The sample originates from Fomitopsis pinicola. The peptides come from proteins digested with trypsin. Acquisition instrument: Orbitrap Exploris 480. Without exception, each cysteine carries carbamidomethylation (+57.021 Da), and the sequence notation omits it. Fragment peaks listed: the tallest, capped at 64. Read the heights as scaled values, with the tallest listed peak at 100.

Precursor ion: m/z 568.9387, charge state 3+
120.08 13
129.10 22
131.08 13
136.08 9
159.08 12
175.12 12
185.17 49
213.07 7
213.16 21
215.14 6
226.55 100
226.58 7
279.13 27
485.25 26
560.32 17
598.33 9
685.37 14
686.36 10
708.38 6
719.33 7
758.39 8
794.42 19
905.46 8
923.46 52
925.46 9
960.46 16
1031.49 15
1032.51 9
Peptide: ASGTNDKAGSMSIFYR - 0.90
Molecular formula: C72H113N21O25S
Precursor error: +0.3 ppm
Intensity explained: 26%
Cleavages seen: 7 of 15
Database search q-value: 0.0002
Annotated peaks:
120.08,imm(F)
131.08,a2
136.08,imm(Y)
159.08,b2
175.12,y1
485.25,y3
598.33,y4
685.37,y5
960.46,y8
1031.49,y9